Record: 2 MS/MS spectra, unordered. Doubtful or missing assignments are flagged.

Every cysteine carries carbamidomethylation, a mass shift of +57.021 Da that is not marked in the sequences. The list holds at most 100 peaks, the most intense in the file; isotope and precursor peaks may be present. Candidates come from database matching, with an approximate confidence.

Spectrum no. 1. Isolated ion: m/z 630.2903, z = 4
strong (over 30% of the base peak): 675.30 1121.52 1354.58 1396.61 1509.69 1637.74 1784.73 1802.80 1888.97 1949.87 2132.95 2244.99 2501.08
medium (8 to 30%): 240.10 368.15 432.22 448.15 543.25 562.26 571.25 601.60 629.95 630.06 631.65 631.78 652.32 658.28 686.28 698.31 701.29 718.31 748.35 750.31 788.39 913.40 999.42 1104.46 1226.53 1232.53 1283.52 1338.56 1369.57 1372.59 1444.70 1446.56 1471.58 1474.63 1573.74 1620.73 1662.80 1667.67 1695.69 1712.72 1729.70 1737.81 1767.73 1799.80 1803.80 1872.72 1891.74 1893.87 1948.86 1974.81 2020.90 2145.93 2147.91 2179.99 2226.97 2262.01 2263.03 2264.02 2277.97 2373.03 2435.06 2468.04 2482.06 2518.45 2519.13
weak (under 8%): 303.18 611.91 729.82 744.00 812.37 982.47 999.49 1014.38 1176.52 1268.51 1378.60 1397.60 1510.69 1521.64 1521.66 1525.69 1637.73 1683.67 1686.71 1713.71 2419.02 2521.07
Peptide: EQQNAFYEILNM[Oxidation]PNLNEEQR, carrying a sodium ion in place of a proton (+21.982 Da) at an undetermined site (0.90)
Neutral mass: 2517.132 Da
Interpreted peaks:
303.18 → y2
432.22 → y3
675.30 → y5
788.39 → y6
999.49 → y8
1637.74 → y13
2132.95 → y17
571.25 → b5
718.31 → b6
1372.59 → b11
543.25 → y4-H2O
658.28 → y5-NH3
982.47 → y8-NH3
1573.74 → y13-CH4SO
1620.73 → y13-NH3
240.10 → b2-H2O
368.15 → b3-H2O
701.29 → b6-NH3
1014.38 → b8-H2O
1354.58 → b11-H2O
1712.72 → b14-H2O
1893.87 → b16-CH4SO

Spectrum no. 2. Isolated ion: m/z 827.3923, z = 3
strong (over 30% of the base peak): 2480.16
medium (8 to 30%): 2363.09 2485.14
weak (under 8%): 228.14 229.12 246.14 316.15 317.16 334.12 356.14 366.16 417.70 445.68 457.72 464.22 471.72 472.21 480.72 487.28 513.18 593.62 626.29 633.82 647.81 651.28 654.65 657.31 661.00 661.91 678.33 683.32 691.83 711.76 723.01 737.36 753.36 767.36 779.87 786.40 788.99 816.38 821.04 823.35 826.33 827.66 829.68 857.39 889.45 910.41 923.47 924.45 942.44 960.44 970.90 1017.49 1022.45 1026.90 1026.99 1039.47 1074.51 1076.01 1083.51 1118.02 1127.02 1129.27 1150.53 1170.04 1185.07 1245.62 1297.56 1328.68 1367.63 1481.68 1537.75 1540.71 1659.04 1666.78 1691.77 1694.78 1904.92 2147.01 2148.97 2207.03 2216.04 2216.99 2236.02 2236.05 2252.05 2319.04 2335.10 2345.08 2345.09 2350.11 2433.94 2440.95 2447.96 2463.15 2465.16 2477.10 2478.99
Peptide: unknown
Neutral mass: 2479.155 Da

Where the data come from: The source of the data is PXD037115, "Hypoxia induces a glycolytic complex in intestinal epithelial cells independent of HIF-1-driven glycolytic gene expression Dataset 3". organism=Homo sapiens. The study asks how hypoxia promotes glycolysis beyond HIF-1-driven transcription of glycolytic enzymes. Rate-limiting glycolytic enzymes were immunoprecipitated from Caco-2 intestinal epithelial cells kept in normoxia or hypoxia (1% O2), and their interactomes were analysed by mass spectrometry. The proteins were cleaved with trypsin. The instrument used was Q Exactive. Where isotope peaks gave a fragment's charge, it was converted to its singly charged m/z.